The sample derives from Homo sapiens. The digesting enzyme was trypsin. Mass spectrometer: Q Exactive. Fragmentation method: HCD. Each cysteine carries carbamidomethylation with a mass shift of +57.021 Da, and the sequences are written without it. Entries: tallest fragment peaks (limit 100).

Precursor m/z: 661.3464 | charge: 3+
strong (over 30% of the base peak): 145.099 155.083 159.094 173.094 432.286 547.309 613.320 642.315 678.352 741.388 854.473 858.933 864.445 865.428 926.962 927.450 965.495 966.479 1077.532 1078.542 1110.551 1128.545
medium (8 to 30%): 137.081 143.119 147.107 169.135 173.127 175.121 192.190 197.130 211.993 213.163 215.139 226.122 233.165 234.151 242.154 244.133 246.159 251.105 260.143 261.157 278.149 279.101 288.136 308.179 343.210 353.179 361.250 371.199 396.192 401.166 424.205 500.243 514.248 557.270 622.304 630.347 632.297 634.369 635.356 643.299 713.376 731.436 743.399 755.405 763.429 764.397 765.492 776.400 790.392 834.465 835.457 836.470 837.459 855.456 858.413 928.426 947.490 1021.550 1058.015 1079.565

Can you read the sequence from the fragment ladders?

For the precursor at m/z 661.3464 in charge state 3+, the neutral mass is 1981.017 Da.

y series, read from the C-terminus, beginning at water plus a proton (19.018):
y(n) 361.250: +342.232 = a gap that this step does not resolve
y(n) 432.286: +71.036 = A
y(n) 547.309: +115.023 = D
y(n) 678.352: +131.043 = M
y(n) 864.445: +186.093 = W
y(n) 965.495: +101.050 = T
y(n) 1128.545: +163.050 = Y
Delta mass, final y ion to intact peptide (MH+): 853.48 = a gap that this step does not resolve

From the N-terminus, the b series, with one proton (1.007) as its origin:
b2 197.130: +196.123 = a gap (could be P + V, in either order)
b4 371.199: +174.069 = a gap consistent with S + S
b5 500.243: +129.044 = E
b6 613.320: +113.077 = L/I
b7 741.388: +128.068 = Q
b8 854.473: +113.085 = L/I

These singly charged ions give only part of the sequence: [196.123][174.069]ELQLYTWMDA[342.232]. Leu and Ile weigh the same, so both are written L.

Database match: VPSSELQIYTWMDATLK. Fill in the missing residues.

VP weighs 196.121, for the gap of 196.123.
SS weighs 174.064, for the gap of 174.069.
TLK weighs 342.227, for the gap of 342.232.
Whole peptide: calculated 1980.987 Da, measured 1981.017.

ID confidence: secure, 99%
Interpreted peaks: y8 at 965.50, b7 at 741.39, y6 at 678.35, y7 at 864.45, W immonium at 159.09, b8 at 854.47, y5 at 547.31, PSSELQ internal at 642.32, y4 at 432.29, y9 at 1128.55, b6 at 613.32, y9-18 at 1110.55, b2 at 197.13, y8-18 at 947.49, a2 at 169.14, b8-18 at 836.47, b5 at 500.24, y3 at 361.25, y7-17^2 at 424.21, b4 at 371.20, b8-17 at 837.46, b4-18 at 353.18